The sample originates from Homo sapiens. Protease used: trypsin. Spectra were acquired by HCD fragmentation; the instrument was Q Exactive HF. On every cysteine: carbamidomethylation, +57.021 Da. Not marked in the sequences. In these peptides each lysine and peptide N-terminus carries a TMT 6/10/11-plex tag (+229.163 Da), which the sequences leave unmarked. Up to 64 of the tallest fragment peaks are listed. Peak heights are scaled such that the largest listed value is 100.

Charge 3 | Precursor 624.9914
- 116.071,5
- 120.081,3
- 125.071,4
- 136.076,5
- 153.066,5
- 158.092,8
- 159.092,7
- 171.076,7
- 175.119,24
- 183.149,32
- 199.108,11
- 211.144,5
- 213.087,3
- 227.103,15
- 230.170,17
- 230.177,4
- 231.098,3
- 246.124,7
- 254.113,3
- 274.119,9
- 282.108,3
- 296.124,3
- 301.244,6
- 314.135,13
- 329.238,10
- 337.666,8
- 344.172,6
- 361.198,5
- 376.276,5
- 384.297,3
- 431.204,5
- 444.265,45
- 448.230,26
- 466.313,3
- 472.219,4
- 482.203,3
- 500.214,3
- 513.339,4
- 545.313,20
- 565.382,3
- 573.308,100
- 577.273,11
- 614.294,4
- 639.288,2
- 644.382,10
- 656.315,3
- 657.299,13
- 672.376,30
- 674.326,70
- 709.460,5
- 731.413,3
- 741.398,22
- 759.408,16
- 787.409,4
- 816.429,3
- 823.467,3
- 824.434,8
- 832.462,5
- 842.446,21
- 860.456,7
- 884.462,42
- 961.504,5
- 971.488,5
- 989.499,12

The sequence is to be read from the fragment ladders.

The neutral mass of the precursor (m/z 624.9914, 3+) is 1871.952 Da.

We read the y series from the C-terminus, starting from water plus a proton (19.018):
y1 175.119: +156.101 = R
y2 361.198: +186.079 = W
y3 448.230: +87.032 = S
y4 577.273: +129.043 = E
y5 674.326: +97.053 = P
y6 787.409: +113.083 = L/I
y7 884.462: +97.053 = P
What remains between the final y ion and the whole peptide (MH+)? 988.50 = a gap, not read here

Start at 1.007 (a proton) and follow the b series from the N-terminus:
b1 329.238: +328.231 = V with the terminal +229.16
b2 444.265: +115.027 = D
b3 573.308: +129.043 = E
b4 672.376: +99.068 = V
b5 759.408: +87.032 = S
b6 860.456: +101.048 = T
b7 989.499: +129.043 = E

Match: VDEVSTEPIPESWR, calculated mass 1871.947 Da. The masses do not tell L from I, so that choice is not read from the ladders.

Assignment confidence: confident, 99%
Peak annotations: [(158.092, "y(1)-17"), (159.092, "Imm-W"), (175.119, "y(1)"), (183.149, "internal-PI-28"), (199.108, "internal-EP-28"), (211.144, "internal-PI"), (213.087, "internal-TE-18"), (227.103, "internal-EP"), (230.170, "cleaved tag"), (231.098, "internal-TE"), (246.124, "internal-SW-28"), (274.119, "internal-SW"), (296.124, "internal-PES-18"), (301.244, "a(1)"), (314.135, "internal-PES"), (329.238, "b(1)"), (337.666, "y(5)^2"), (344.172, "y(2)-17"), (361.198, "y(2)"), (431.204, "y(3)-17"), (444.265, "b(2)"), (448.230, "y(3)"), (500.214, "internal-PESW"), (545.313, "a(3)"), (573.308, "b(3)"), (577.273, "y(4)"), (644.382, "a(4)"), (656.315, "y(5)-18"), (657.299, "y(5)-17"), (672.376, "b(4)"), (674.326, "y(5)"), (731.413, "a(5)"), (741.398, "b(5)-18"), (759.408, "b(5)"), (787.409, "y(6)"), (832.462, "a(6)"), (842.446, "b(6)-18"), (860.456, "b(6)"), (884.462, "y(7)"), (961.504, "a(7)"), (971.488, "b(7)-18"), (989.499, "b(7)")]